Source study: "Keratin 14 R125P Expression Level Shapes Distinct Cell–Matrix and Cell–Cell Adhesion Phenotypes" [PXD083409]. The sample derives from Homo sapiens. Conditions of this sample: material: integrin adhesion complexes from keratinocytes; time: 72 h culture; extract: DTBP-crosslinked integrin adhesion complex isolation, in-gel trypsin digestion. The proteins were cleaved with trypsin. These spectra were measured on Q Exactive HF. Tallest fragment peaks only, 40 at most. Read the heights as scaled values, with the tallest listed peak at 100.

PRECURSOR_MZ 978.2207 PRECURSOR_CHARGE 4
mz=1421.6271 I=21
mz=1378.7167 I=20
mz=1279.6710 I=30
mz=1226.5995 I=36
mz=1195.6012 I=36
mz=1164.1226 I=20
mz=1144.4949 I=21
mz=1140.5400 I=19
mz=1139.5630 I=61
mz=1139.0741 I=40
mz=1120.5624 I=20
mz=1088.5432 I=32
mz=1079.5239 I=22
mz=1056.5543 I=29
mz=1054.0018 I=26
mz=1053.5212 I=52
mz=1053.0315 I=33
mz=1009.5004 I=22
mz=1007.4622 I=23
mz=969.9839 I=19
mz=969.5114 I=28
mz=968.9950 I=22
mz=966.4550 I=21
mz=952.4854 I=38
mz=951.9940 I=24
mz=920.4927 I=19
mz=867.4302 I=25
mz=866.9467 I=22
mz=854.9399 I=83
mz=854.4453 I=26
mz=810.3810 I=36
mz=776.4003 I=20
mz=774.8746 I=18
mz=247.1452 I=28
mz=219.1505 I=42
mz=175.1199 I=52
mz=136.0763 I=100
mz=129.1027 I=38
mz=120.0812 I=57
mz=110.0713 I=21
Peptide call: FVSSSSSGAYGGGYGGVLTASDGLLAGNEKLTM(ox)QNLNDR (strong, 90%)
Modifications: oxidation on M33
Elemental formula: C165H261N47O61S
Calculated monoisotopic mass: 3908.8487 Da
Precursor mass error: +1.3 ppm
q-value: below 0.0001
Protein match: Keratin, type I cytoskeletal 19 (KRT19, P08727)
Location: 52-90
Protein's organism: Homo sapiens
Observed mass: 3908.854 Da
Stretches of unproven order: F1-V2, S3-G13, Y14-G16, G23-L24, G27-K30, T32-D38
Fragment ions: 120.0812 F immonium | 136.0763 Y immonium | 175.1199 y1 | 219.1505 a2 | 247.1452 b2 | 774.8746 y13(2+) | 810.3810 y14(2+) | 866.9467 y15(2+) | 951.9940 y17(2+) | 1007.4622 y8 | 1009.5004 y18(2+) | 1053.0315 y19(2+) | 1056.5543 y9-CH4SO | 1079.5239 y20-H2O(2+) | 1088.5432 y20(2+) | 1120.5624 y9 | 1139.0741 y21(2+) | 1144.4949 b13 | 1195.6012 y22(2+) | 1421.6271 b16